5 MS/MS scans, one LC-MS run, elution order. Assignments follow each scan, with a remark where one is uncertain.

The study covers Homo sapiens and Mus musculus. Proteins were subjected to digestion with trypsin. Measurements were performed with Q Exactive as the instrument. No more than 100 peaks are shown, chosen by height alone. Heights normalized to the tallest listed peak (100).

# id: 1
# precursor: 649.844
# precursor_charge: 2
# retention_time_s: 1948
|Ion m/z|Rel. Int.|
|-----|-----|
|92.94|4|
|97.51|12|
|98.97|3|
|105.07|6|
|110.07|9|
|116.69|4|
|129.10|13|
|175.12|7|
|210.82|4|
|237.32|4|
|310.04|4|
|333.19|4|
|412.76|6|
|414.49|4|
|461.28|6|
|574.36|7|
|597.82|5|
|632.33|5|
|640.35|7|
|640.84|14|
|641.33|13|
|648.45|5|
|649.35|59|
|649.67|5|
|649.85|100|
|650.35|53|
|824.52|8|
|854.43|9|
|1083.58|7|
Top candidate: SQDGSHLLKSAR
Estimated probability: 99%
Fragment annotation:
110.07	Imm-H
175.12	y1
333.19	y3
412.76	y7^2
461.28	y4
574.36	y5
640.84	parent-H2O^2
824.52	y7
1083.58	y10

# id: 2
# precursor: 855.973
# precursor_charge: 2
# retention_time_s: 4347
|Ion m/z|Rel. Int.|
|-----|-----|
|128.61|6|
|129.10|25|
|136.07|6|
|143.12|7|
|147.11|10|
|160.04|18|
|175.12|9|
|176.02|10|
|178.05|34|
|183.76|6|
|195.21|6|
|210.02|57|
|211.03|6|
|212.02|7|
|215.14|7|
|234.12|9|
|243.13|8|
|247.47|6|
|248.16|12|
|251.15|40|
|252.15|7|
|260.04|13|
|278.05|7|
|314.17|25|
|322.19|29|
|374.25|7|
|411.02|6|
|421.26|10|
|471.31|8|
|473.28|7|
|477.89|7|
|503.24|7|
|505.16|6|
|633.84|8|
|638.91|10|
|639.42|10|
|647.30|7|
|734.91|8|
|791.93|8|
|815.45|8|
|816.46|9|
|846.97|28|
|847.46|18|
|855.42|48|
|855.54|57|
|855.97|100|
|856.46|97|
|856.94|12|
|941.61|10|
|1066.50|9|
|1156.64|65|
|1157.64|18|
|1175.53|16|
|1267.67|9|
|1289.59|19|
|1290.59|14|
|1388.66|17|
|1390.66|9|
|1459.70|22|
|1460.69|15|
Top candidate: ELALQPKDDIVDRAK
Estimated probability: 90%
Fragment annotation:
129.10	y1-H2O
147.11	y1
215.14	a2
243.13	b2
314.17	b3
374.25	y3
633.84	y11-H2O^2
734.91	y13^2
816.46	y7
846.97	parent-H2O^2
1156.64	y10
1157.64	y10 iso1
1267.67	y11-NH3

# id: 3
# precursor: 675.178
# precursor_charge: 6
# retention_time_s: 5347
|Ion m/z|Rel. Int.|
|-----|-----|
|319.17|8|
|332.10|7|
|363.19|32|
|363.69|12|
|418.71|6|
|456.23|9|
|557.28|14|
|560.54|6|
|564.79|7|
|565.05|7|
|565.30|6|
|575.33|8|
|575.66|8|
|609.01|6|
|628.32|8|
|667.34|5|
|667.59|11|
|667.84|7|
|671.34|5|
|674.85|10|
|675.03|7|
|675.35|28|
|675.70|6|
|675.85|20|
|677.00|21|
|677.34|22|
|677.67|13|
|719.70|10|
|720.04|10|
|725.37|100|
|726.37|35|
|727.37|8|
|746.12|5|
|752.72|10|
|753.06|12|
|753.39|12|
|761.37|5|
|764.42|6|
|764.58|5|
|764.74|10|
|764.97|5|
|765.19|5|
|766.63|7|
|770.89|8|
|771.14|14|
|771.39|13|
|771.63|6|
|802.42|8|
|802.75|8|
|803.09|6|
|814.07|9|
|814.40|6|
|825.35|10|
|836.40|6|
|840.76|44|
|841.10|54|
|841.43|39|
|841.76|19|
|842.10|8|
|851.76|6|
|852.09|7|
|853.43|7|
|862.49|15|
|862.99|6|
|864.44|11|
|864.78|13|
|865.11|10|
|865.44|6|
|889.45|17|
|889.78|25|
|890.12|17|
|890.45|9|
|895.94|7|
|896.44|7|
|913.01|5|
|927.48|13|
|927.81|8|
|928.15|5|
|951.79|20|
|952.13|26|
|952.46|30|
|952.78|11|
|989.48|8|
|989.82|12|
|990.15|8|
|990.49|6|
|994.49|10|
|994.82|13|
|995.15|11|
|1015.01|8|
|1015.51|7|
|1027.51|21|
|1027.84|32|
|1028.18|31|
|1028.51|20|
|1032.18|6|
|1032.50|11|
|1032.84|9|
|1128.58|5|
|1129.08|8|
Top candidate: VKTDRPLPENPYHSRPRPDPSPEIEGDLQPATHGSR
Estimated probability: 90%
Fragment annotation:
319.17	y3
363.19	y7^2
363.69	y7^2 iso1
418.71	y8-NH3^2
456.23	y4
557.28	y5
628.32	y6
725.37	y7
726.37	y7 iso1
727.37	y7 iso2
752.72	b19^3
753.06	b19^3 iso1
753.39	b19^3 iso2
814.07	b21^3
836.40	y8-NH3
853.43	y8
889.45	b23^3
889.78	b23^3 iso1
890.12	b23^3 iso2
890.45	b23^3 iso3
895.94	y17^2
896.44	y17^2 iso1
1027.51	b27^3
1027.84	b27^3 iso1
1028.18	b27^3 iso2
1028.51	b27^3 iso3
1128.58	b19^2
1129.08	b19^2 iso1

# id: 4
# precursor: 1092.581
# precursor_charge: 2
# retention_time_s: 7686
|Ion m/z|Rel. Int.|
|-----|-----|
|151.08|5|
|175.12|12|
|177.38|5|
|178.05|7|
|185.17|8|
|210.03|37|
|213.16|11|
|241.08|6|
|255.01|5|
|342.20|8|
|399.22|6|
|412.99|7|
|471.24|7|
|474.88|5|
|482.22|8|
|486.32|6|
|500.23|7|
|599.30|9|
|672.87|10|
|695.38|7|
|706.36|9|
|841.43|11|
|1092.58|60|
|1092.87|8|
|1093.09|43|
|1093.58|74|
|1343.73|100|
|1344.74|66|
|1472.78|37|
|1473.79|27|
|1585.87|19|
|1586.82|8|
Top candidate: VIEEQLEPAVEKISIMAER
Estimated probability: 90%
Fragment annotation:
175.12	y1
185.17	a2
213.16	b2
342.20	b3
471.24	b4
500.23	internal IEEQ
599.30	b5
706.36	y6
841.43	b7
1092.58	parent^2
1093.09	parent^2 iso1
1343.73	y12
1344.74	y12 iso1
1472.78	y13
1473.79	y13 iso1
1585.87	y14

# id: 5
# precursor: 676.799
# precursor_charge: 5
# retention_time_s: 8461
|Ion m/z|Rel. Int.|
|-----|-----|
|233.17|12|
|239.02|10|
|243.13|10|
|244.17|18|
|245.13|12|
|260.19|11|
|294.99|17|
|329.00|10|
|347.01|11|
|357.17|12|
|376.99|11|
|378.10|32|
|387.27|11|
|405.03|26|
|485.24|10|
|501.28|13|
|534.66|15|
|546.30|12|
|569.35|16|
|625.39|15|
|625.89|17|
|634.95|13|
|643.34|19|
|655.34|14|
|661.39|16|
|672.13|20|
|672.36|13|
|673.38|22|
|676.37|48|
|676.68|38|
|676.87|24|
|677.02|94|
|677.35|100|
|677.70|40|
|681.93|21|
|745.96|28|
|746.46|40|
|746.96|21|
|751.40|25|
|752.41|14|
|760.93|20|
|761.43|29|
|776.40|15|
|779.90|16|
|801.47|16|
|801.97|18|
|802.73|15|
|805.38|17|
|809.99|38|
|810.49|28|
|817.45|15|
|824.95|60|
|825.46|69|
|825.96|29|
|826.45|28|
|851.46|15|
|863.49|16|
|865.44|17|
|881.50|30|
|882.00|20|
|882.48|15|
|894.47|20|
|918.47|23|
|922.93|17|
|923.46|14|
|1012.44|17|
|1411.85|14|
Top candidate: SGLRVVRVPADLGAEAGLQQLLGALRELPRPK
Estimated probability: 60%
Fragment annotation:
244.17	y2
625.39	y11^2
625.89	y11^2 iso1
673.38	b20^3
681.93	y12^2
745.96	y13^2
746.46	y13^2 iso1
746.96	y13^2 iso2
752.41	b15-NH3^2
760.93	b15^2
761.43	b15^2 iso1
801.47	y14-NH3^2
801.97	y14-NH3^2 iso1
809.99	y14^2
810.49	y14^2 iso1
824.95	b17^2
825.46	b17^2 iso1
825.96	b17^2 iso2
826.45	b17^2 iso3
881.50	b18^2
882.00	b18^2 iso1